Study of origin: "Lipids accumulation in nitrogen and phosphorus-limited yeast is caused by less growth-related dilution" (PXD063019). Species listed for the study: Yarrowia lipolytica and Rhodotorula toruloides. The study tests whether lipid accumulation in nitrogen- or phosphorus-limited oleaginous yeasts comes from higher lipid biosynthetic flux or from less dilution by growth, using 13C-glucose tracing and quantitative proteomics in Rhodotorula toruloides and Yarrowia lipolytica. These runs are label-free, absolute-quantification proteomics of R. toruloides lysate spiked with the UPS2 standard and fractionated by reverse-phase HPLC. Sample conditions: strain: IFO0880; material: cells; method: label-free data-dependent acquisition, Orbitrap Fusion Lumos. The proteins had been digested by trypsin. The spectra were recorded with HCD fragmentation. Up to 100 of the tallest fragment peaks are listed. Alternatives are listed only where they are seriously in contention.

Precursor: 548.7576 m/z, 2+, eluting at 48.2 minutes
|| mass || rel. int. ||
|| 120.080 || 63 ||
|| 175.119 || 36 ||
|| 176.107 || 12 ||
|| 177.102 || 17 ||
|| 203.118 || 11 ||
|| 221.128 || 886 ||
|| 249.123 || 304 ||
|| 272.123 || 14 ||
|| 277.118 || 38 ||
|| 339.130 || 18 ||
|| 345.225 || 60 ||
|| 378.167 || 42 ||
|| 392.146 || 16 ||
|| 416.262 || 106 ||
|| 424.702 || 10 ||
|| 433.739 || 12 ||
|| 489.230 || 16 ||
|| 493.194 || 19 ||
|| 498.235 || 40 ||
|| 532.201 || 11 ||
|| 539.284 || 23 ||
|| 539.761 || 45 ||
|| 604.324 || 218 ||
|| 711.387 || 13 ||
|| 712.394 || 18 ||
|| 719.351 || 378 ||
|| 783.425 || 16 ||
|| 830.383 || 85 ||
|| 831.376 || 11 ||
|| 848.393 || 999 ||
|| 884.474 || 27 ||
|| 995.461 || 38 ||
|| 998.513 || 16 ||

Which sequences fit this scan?
TFEDGMAGLR [very strong]

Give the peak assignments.
175.119	y1
345.225	y3
416.262	y4
604.324	y6
719.351	y7
848.393	y8
424.702	y8 2+
995.461	y9
498.235	y9 2+
249.123	b2
378.167	b3
493.194	b4
830.383	y8-H2O
489.230	y9-H2O 2+
532.201	b5-H2O
221.128	a2
277.118	internal FE
392.146	internal FED
120.080	F immonium